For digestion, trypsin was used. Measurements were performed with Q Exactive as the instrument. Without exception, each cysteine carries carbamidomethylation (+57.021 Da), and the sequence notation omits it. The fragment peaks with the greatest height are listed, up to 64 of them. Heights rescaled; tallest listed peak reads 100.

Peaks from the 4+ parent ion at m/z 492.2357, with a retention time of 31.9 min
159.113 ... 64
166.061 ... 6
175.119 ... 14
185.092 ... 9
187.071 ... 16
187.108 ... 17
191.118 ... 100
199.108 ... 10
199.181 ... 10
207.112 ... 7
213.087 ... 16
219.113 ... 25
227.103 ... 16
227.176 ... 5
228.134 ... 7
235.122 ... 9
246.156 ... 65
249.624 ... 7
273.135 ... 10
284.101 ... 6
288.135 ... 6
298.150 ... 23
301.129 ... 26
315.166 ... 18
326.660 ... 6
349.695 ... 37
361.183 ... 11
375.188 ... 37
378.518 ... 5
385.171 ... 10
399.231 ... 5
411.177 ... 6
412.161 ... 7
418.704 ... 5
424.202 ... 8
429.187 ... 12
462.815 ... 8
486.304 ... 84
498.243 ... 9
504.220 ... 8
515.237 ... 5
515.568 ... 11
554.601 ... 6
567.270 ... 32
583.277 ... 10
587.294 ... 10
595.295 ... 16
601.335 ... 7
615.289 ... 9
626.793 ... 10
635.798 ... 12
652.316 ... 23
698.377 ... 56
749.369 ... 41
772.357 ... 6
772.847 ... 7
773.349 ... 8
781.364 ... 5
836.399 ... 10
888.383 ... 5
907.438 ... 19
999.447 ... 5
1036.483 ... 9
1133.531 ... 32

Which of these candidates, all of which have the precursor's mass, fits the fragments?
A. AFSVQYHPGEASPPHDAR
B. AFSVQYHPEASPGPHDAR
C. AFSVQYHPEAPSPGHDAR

AFSVQYHPEASPGPHDAR, labeled B. Totals of matched b and y ions: 16 for A, 23 for B and 19 for C.

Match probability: 99%
Peak assignments:
m/z 159.11: internal-SV-28
m/z 175.12: y1
m/z 185.09: internal-SP
m/z 187.07: internal-DA
m/z 187.11: internal-SV
m/z 191.12: a2
m/z 199.11: internal-PE-28
m/z 219.11: b2
m/z 227.10: internal-PE
m/z 228.13: internal-VQ
m/z 246.16: y2
m/z 249.62: y4(2+)
m/z 273.14: internal-YH-28
m/z 288.14: b3-18
m/z 298.15: y5(2+)
m/z 301.13: internal-YH
m/z 315.17: internal-SVQ
m/z 326.66: y6(2+)
m/z 361.18: y3
m/z 375.19: y7(2+)
m/z 378.52: y11(3+)
m/z 385.17: internal-PEAS
m/z 418.70: y8(2+)
m/z 424.20: y12(3+)
m/z 429.19: internal-QYH
m/z 498.24: y4
m/z 504.22: internal-PGPHD
m/z 567.27: y11(2+)
m/z 583.28: y16(3+)
m/z 595.30: y5
m/z 626.79: y12-18(2+)
m/z 635.80: y12(2+)
m/z 652.32: y6
m/z 749.37: y7
m/z 772.36: y14-18(2+)
m/z 772.85: y14-17(2+)
m/z 773.35: y14-17(2+)+i
m/z 781.36: y14(2+)
m/z 836.40: y8
m/z 907.44: y9
m/z 1036.48: y10
m/z 1133.53: y11